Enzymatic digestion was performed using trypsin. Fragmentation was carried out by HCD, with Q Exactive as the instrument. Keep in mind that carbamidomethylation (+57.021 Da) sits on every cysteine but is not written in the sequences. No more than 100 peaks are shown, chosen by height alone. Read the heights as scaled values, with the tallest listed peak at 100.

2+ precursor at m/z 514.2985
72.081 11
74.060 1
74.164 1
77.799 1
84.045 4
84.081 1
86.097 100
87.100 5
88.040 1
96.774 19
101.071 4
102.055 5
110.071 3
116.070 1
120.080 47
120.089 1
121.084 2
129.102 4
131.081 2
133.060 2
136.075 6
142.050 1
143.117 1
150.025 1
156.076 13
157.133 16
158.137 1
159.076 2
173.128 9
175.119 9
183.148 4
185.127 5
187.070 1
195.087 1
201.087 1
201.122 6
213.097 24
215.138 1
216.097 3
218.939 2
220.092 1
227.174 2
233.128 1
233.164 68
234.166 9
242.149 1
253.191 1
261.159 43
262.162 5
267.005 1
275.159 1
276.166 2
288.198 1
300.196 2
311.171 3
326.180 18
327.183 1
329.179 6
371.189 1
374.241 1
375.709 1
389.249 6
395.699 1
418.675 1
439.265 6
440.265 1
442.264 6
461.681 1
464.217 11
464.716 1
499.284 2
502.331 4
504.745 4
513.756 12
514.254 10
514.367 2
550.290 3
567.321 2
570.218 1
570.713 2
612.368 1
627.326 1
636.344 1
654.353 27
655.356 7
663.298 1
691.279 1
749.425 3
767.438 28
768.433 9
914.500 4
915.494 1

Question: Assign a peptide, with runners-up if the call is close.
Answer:
1. LFLSQILGH [0.99]

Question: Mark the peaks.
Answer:
156.08,y1 +H
213.10,y2 +G
326.18,y3 +L
439.27,y4 +I
567.32,y5 +Q
654.35,y6 +S
767.44,y7 +L
914.50,y8 +F
261.16,b2 +LF
374.24,b3 +L
195.09,y2-H2O
550.29,y5-NH3
636.34,y6-H2O
749.43,y7-H2O
375.71,y7-NH3++
233.16,a2
173.13,internal LS-CO
201.12,internal LS
216.10,internal SQ
227.17,internal IL
242.15,internal QI
311.17,internal LSQ-H2O
329.18,internal LSQ
442.26,internal LSQI
84.05,Imm-Q-NH3
86.10,Imm-L/I
101.07,Imm-Q
110.07,Imm-H
120.08,Imm-F
87.10,Imm-L/I isotope
121.08,Imm-F isotope
234.17,a2 isotope
262.16,b2 isotope
327.18,y3 isotope
440.27,y4 isotope
655.36,y6 isotope